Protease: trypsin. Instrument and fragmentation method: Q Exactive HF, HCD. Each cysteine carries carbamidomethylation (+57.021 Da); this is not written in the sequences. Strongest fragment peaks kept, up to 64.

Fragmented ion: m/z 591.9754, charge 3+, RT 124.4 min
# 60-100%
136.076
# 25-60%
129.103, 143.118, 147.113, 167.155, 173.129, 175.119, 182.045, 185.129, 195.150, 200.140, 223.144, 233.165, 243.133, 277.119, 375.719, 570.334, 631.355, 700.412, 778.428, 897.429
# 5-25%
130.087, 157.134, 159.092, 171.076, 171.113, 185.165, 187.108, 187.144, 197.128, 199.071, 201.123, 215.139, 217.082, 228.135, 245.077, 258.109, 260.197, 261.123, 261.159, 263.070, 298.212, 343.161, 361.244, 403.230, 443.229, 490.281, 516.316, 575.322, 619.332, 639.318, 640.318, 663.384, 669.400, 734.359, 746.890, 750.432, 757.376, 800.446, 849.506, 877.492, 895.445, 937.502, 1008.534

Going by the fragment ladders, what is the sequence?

The precursor is at m/z 591.9754, its charge is 3+, and its neutral mass is 1772.904 Da.

y series, read from the C-terminus, beginning at water plus a proton (19.018):
y1 147.113: +128.095 = K
y2 260.197: +113.084 = L/I
y3 361.244: +101.047 = T
y4 490.281: +129.037 = E
y5 619.332: +129.051 = E
y6 734.359: +115.027 = D
y7 897.429: +163.070 = Y
The gap from the last y ion to the whole peptide (MH+) is 876.48, which corresponds to an unread stretch

b ladder, read from the N-terminal end, beginning with a proton (1.007):
b2 261.159: +260.152 = a mass that would fit F + L/I
b? 631.355: +370.196 = an unread stretch
b? 778.428: +147.073 = F
b? 877.492: +99.064 = V

Putting the steps together: <gap 260.152><gap 370.196>FVYDEETLK. This is not a full sequence. Leu and Ile weigh the same, so both are written L.

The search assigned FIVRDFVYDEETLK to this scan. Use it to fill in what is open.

FI accounts for the 260.152 gap (calc. 260.152).
VRD accounts for the 370.196 gap (calc. 370.196).
Its calculated mass is 1772.899 Da, and the precursor gives 1772.904.

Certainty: 99%
Ion assignments: y1-H2O 129.10 | y1-NH3 130.09 | Imm-Y 136.08 | y1 147.11 | a2 233.17 | y2 260.20 | b2 261.16 | y3 361.24 | y4 490.28 | y5 619.33 | b5 631.36 | y6 734.36 | a6 750.43 | y12++ 757.38 | b6 778.43 | b7 877.49 | y7 897.43
Probably co-isolated: DM(+15.99)EPYLAHMVPGLQR [z=3] - y1 175.12 | b2 263.07 | y5 570.33 | y6 669.40 | y7 800.45 | y8 937.50 | y9 1008.53